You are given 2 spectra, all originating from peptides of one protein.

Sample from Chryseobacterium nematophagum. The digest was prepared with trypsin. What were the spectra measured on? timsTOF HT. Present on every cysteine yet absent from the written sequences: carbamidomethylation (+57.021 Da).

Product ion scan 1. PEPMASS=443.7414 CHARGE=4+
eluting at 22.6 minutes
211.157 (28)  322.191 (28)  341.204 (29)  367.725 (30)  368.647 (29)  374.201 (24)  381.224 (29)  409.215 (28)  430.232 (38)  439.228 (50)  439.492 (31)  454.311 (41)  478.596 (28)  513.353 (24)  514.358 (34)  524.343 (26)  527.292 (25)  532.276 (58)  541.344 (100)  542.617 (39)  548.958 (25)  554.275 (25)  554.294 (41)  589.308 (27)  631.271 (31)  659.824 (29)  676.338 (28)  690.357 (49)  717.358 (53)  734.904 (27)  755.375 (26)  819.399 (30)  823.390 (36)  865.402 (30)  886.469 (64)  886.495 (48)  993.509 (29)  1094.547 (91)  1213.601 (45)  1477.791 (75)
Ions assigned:
m/z 676.338: y5
m/z 823.390: y6
m/z 993.509: y8
m/z 1094.547: y9
m/z 659.824: y11^2
m/z 454.311: b4
m/z 541.344: b5
m/z 542.617: b14^3
m/z 1213.601: y10-H2O
m/z 381.224: b7-H2O^2
m/z 513.353: a5
m/z 439.492: parent-NH3^4
Peptide: RVVVSHTGIFRDEEK
P(correct): 99%

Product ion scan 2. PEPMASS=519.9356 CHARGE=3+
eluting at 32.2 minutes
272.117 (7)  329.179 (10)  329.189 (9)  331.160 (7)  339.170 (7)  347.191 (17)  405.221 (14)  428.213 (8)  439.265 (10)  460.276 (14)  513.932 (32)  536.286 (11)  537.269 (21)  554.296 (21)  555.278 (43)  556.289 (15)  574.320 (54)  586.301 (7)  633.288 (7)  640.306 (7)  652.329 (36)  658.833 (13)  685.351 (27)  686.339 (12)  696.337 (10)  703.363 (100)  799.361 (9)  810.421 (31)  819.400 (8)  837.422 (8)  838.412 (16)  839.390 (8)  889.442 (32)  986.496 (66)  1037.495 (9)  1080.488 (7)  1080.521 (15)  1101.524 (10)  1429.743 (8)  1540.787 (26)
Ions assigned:
m/z 347.191: y3
m/z 460.276: y4
m/z 574.320: y5
m/z 703.363: y6
m/z 889.442: y7
m/z 986.496: y8
m/z 1101.524: y9
m/z 658.833: y11^2
m/z 1429.743: y12
m/z 329.179: b3
m/z 685.351: y6-H2O
m/z 686.339: y6-NH3
m/z 439.265: b4-H2O
m/z 554.296: b5-H2O
m/z 555.278: b5-NH3
m/z 652.329: b6-NH3
m/z 837.422: b7-H2O
m/z 838.412: b7-NH3
m/z 1080.521: b9-H2O
m/z 513.932: parent-H2O^3
m/z 331.160: int SKD
m/z 428.213: int SKDP
m/z 640.306: int PWENI
Peptide: QLSKDPWENIEAK
P(correct): 99%

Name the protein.
Small ribosomal subunit protein bS1 (D1631_12990, A0A3M7L991).

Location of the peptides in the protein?
QLSKDPWENIEAK (379-391), RVVVSHTGIFRDEEK (542-556).

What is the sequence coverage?
Coverage 5% (28/595 residues).